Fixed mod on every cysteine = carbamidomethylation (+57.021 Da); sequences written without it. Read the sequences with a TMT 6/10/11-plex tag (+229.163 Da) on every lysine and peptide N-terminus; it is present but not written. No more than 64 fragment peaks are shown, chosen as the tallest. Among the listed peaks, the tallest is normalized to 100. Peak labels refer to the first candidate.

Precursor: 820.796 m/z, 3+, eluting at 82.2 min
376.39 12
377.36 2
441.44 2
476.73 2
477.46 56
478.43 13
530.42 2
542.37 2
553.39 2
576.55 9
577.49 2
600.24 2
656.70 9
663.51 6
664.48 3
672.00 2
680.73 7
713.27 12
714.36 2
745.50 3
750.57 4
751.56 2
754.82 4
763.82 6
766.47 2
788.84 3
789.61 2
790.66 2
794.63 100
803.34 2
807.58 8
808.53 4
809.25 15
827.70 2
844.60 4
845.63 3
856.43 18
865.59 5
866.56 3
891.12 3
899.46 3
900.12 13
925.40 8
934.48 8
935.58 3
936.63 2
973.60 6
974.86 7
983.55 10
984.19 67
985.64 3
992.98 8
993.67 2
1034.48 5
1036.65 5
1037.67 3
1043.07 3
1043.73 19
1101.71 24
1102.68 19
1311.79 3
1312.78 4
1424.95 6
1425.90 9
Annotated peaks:
* 477.46 = y2+
* 1101.71 = b8+
* 1102.68 = b8+ M+1
* 856.43 = b14++
* 809.25 = y13++
* 478.43 = y2+ M+1
* 713.27 = b11++
* 376.39 = y1+
* 983.55 = b17-H2O++
* 656.70 = b10++
* 576.55 = y3+
* 807.58 = y6+
* 680.73 = y11++
* 1424.95 = b11+
* 663.51 = y4+
* 973.60 = b7+
* 1036.65 = y8+
* 844.60 = b6+
* 808.53 = y6+ M+1
* 750.57 = y5+
* 1037.67 = y8+ M+1
* 745.50 = b5+
* 1311.79 = b10+
* 845.63 = b6+ M+1
* 664.48 = y4+ M+1
* 441.44 = b2-H2O+
* 530.42 = b3+
* 577.49 = y3+ M+1
* 377.36 = y1+ M+1
* 751.56 = y5+ M+1
Proposed peptide: QTASQVEQPIITQGSSVTK
Assignment confidence: 99%
Modifications: only the fixed ones
Theoretical neutral mass: 2459.3637 Da
Explained intensity: 47%
Cleavages seen: 13 of 18
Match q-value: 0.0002
From protein: BRCA2-interacting transcriptional repressor EMSY (EMSY, Q7Z589)
Protein positions: 1087-1105
Species: Homo sapiens
Measured neutral mass: 2459.366 Da

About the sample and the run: Organism of origin: Homo sapiens. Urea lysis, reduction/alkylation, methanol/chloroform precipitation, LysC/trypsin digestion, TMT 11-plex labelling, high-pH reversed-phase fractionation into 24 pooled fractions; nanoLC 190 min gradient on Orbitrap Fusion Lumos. Sample conditions: run type: fraction series; strain: Jurkat; material: cells; health: T-cell acute lymphoblastic leukemia cell line; time: 4 hours; tmt channels: vehicle (DMSO) x3, ALV1 1 µM, ALV2 1 µM; fraction: 18. Cleaved with trypsin. Fragmentation was carried out by CID, with Orbitrap Fusion Lumos as the instrument. Low-resolution MS/MS; allow 0.5 m/z on fragment masses.